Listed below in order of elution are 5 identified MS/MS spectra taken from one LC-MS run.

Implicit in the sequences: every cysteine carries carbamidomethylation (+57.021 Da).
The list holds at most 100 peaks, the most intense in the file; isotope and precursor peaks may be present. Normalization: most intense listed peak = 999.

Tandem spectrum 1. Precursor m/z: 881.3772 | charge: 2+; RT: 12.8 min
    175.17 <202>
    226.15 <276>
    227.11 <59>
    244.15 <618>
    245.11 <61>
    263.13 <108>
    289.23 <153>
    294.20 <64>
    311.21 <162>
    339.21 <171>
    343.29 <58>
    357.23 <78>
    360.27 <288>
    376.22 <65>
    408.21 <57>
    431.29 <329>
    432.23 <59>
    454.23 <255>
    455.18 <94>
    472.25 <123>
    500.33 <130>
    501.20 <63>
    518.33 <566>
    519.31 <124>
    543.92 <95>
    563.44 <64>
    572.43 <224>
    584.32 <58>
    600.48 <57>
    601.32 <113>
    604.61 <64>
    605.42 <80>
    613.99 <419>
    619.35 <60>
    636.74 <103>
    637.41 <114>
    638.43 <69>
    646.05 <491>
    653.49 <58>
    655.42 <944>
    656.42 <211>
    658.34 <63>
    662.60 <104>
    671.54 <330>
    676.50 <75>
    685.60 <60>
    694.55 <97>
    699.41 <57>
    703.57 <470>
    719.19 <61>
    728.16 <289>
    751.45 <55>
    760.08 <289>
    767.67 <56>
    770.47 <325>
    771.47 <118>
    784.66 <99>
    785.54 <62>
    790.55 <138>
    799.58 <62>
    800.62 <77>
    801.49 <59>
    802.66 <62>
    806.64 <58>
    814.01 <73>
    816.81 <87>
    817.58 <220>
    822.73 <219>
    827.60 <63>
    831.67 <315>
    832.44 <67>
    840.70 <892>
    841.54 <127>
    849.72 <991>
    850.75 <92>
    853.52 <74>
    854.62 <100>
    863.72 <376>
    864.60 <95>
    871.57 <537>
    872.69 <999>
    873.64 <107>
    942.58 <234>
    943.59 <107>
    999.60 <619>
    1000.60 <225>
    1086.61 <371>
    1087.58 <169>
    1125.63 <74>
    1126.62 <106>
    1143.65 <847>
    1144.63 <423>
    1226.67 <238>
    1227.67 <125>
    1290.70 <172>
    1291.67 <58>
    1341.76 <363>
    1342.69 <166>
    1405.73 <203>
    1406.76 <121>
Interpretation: ENIDM[Oxidation]GSGATDHSAANR
Reliability: confident
Formula: C67H108N24O30S | Matched intensity: 63% | Cleavages seen: 15 of 16
Interpreted peaks: 175.17 y1, 226.15 b2-H2O, 244.15 b2, 289.23 y2, 339.21 b3-H2O, 343.29 y3-NH3, 357.23 b3, 360.27 y3, 431.29 y4, 432.23 y4 M+1, 454.23 b4-H2O, 472.25 b4, 500.33 y5-H2O or y10^2, 518.33 y5, 519.31 y5 M+1, 543.92 y11^2, 563.44 y12-H2O^2, 572.43 y12^2, 601.32 b5-H2O, 619.35 b5, 637.41 y6-H2O, 646.05 y13^2, 655.42 y6, 656.42 y6 M+1, 658.34 b6-H2O, 676.50 b6, 694.55 y14-H2O^2, 703.57 y14^2, 760.08 y15^2, 770.47 y7, 771.47 y7 M+1, 853.52 y8-H2O, 871.57 y8, 872.69 p-H2O^2, 942.58 y9, 943.59 y9 M+1, 999.60 y10, 1000.60 y10 M+1, 1086.61 y11, 1087.58 y11 M+1, 1125.63 y12-H2O, 1126.62 y12-NH3, 1143.65 y12, 1144.63 y12 M+1, 1226.67 b12-H2O, 1227.67 b12-H2O M+1, 1290.70 y13, 1291.67 y13 M+1, 1405.73 y14, 1406.76 y14 M+1

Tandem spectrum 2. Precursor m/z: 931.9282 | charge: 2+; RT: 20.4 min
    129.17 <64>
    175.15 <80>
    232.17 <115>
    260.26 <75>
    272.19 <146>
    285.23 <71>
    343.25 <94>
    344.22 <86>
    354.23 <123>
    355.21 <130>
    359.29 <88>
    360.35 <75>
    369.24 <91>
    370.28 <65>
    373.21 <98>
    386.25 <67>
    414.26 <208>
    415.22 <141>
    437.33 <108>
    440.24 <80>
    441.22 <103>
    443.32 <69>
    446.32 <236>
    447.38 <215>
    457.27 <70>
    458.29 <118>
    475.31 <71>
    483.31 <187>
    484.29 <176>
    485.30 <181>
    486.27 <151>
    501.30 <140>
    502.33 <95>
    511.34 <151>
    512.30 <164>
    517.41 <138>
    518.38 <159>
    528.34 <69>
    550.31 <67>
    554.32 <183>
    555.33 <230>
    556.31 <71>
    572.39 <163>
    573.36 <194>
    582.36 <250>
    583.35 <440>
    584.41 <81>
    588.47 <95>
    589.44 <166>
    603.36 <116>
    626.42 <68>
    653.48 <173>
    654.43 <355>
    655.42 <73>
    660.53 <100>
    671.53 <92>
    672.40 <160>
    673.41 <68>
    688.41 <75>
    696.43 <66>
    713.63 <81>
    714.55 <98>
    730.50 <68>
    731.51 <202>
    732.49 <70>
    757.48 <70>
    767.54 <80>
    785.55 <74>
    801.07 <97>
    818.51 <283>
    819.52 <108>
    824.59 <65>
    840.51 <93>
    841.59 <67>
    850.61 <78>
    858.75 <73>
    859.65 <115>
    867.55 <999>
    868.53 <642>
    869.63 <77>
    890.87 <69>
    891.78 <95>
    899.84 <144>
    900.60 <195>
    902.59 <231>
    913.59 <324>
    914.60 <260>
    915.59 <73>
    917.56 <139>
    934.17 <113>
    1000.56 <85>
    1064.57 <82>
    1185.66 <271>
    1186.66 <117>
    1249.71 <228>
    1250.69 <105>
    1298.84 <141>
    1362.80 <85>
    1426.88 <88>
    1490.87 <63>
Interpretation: M[Oxidation]PQQLGQM[Oxidation]VSQQNEGR
Reliability: confident
Formula: C73H123N25O28S2 | Matched intensity: 25% | Cleavages seen: 13 of 15
Interpreted peaks: 175.15 y1, 232.17 y2, 343.25 y3-H2O, 355.21 b3-H2O, 373.21 b3, 457.27 y4-H2O, 458.29 y4-NH3, 475.31 y4, 483.31 b4-H2O, 501.30 b4, 603.36 y5, 653.48 b6-H2O, 654.43 b6-NH3, 655.42 b6-NH3 M+1, 671.53 b6, 731.51 y6, 732.49 y6 M+1, 818.51 y7, 819.52 y7 M+1, 858.75 y15^2, 900.60 y8-NH3, 917.56 y8, 1064.57 y9, 1249.71 y11, 1250.69 y11 M+1, 1362.80 y12, 1490.87 y13

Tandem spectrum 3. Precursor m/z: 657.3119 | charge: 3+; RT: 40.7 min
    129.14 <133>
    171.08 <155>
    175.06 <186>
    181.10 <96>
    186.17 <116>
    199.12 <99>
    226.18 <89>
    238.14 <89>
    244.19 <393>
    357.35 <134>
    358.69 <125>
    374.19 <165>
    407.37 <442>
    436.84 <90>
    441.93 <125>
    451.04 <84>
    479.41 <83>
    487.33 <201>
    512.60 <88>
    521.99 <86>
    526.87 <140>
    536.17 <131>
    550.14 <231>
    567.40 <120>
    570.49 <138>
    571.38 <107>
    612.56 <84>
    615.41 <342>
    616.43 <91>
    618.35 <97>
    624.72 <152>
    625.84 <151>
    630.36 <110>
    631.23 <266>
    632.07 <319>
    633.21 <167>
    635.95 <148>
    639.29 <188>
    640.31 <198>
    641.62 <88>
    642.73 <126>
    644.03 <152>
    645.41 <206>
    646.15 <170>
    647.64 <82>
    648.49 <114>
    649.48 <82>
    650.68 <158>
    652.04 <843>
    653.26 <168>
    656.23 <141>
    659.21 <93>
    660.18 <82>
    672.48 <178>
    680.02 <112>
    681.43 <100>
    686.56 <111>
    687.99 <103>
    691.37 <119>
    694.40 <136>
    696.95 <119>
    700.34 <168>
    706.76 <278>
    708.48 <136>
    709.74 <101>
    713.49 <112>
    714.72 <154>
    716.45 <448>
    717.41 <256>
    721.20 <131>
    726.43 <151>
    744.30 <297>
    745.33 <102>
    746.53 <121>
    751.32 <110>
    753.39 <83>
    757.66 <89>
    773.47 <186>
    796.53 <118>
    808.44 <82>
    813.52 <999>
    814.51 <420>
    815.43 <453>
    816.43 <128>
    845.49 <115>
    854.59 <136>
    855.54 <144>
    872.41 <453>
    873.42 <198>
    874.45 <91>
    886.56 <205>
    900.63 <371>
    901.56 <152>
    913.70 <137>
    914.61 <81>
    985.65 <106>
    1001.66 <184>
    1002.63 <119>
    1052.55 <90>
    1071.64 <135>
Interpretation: DCM[Oxidation]HALAGPTSPTQLAQR
Reliability: confident
Formula: C80H132N26O28S2 | Matched intensity: 39% | Cleavages seen: 11 of 17
Interpreted peaks: 244.19 y4^2, 374.19 y3, 407.37 y7^2, 436.84 b8^2, 487.33 y4, 550.14 y10^2, 615.41 y5, 616.43 y5 M+1, 631.23 b5, 716.45 y6, 717.41 y6 M+1, 744.30 b6, 745.33 b6 M+1, 813.52 y7, 814.51 y7 M+1, 815.43 b7, 816.43 b7 M+1, 872.41 b8, 873.42 b8 M+1, 900.63 y8, 901.56 y8 M+1, 1001.66 y9, 1002.63 y9 M+1

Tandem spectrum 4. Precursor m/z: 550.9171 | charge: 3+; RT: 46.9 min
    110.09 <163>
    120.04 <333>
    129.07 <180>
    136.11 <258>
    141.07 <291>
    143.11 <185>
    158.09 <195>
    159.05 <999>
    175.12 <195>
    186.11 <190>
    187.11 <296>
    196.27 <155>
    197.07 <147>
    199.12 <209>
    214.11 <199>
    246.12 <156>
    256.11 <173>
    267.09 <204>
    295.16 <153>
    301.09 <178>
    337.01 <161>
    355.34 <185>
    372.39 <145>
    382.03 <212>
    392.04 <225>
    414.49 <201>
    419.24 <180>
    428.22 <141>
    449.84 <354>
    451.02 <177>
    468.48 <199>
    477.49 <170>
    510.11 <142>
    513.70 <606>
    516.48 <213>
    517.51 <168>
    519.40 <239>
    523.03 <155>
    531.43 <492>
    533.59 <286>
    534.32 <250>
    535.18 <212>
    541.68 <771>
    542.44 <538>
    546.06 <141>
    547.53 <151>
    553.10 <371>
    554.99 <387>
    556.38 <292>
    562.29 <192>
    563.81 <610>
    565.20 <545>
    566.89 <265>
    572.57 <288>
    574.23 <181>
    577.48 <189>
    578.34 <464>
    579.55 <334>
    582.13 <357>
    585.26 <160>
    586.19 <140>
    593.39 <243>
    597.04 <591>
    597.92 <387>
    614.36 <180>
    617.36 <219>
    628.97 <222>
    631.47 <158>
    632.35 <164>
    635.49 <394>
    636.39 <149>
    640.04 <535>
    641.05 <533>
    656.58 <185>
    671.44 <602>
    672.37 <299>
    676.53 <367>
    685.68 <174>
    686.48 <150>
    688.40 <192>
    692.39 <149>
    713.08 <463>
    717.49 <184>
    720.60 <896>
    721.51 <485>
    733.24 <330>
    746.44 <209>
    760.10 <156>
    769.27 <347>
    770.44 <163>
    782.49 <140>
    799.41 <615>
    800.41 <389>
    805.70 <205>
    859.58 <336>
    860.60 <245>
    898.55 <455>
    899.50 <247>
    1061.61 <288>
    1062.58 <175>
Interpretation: DANASMYVQHDIMR
Reliability: confident
Formula: C68H107N21O23S2 | Matched intensity: 26% | Cleavages seen: 11 of 13
Interpreted peaks: 110.09 imm(H), 136.11 imm(Y), 159.05 a2, 175.12 y1, 187.11 b2, 301.09 b3, 372.39 b4, 419.24 y3, 449.84 y7^2, 531.43 y8^2, 534.32 y4, 597.04 y9^2, 671.44 y5, 672.37 y5 M+1, 733.24 y12^2, 799.41 y6, 800.41 y6 M+1, 898.55 y7, 899.50 y7 M+1, 1061.61 y8, 1062.58 y8 M+1

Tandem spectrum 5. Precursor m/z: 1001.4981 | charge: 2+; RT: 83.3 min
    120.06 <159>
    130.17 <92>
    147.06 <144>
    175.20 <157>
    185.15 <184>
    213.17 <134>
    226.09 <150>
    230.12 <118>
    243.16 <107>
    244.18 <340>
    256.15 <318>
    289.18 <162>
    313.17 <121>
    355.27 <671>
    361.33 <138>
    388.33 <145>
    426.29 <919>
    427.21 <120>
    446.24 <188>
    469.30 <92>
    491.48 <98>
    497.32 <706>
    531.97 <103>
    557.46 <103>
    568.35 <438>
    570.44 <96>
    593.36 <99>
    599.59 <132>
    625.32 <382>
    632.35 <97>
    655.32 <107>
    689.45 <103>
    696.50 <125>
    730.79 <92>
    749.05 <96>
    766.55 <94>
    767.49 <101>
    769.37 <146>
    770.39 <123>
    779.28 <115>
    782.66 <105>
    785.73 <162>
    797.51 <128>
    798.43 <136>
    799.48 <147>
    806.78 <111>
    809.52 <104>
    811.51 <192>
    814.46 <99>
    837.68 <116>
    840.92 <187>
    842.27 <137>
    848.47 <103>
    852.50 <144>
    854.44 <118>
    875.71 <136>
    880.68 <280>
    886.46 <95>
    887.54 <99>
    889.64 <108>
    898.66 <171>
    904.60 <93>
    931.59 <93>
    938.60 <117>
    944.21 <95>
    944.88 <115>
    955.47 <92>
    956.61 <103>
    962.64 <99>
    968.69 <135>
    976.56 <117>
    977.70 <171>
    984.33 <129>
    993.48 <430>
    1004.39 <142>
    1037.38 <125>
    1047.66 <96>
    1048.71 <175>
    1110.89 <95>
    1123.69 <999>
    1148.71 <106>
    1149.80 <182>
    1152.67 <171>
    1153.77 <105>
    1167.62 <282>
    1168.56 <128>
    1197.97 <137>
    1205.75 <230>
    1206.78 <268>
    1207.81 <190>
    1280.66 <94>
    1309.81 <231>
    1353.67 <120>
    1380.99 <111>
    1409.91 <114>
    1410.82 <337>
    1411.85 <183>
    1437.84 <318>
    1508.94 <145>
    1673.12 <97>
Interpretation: DKSDFGFGTASSLTSLVGGR
Reliability: confident
Formula: C86H136N24O31 | Matched intensity: 21% | Cleavages seen: 13 of 19
Interpreted peaks: 120.06 imm(F), 175.20 y1, 226.09 b2-H2O, 244.18 b2, 289.18 y3, 313.17 b3-H2O, 388.33 y4, 446.24 b4, 570.44 y6-H2O, 593.36 b5, 632.35 b6-H2O, 689.45 y7, 769.37 a7, 779.28 b7-H2O or y16^2, 797.51 b7, 854.44 b8, 889.64 y9, 944.21 y19^2, 955.47 b9, 976.56 y10, 993.48 p-NH3^2, 1047.66 y11, 1148.71 y12, 1205.75 y13, 1409.91 y15

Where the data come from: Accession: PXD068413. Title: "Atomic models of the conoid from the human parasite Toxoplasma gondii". The sample derives from Toxoplasma gondii. The protease used was trypsin. MS/MS acquired on Orbitrap Eclipse. Fragments were measured at unit resolution, so match them within 0.5 m/z.